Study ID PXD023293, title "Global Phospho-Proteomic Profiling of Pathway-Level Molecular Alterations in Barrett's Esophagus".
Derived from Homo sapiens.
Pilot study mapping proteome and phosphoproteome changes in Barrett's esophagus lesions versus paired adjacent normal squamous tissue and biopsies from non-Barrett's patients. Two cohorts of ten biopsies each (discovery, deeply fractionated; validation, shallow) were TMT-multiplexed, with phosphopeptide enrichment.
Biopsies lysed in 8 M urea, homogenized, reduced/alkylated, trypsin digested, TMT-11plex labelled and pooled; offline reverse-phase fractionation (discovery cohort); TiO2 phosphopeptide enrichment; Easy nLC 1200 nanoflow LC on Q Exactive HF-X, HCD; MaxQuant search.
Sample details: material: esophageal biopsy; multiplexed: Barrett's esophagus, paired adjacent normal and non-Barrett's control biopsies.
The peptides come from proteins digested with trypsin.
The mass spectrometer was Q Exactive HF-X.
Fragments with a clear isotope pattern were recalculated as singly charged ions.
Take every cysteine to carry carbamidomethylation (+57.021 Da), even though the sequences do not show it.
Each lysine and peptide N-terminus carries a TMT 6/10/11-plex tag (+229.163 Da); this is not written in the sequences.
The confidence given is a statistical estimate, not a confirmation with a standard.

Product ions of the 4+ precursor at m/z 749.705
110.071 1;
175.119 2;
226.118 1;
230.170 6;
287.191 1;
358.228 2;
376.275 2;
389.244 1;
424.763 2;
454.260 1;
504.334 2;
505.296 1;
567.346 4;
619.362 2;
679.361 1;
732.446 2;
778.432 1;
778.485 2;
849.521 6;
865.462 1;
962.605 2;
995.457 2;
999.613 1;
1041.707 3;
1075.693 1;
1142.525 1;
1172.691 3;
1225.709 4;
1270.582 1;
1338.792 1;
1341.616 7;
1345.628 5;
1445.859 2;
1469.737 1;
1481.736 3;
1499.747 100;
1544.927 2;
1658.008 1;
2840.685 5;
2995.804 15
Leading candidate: LEVIKPFCVILPEIQKPER, 90%
Elemental formula: C131[13C]12H238N29[15N]3O34S
Explained intensity: 19%
Source protein: Protein transport protein Sec61 subunit alpha isoform 1 (SEC61A1, P61619)
Precursor neutral mass: 2994.791 Da
Fragment assignments: 175.119 is y1 +R, 999.613 is y6, 1225.709 is y8 +PE, 1338.792 is y9 +L, 1041.707 is b5, 1445.859 is b8 +PFC, 1544.927 is b9 +V, 1658.008 is b10 +I, 2995.804 is precursor, 230.170 is intact tag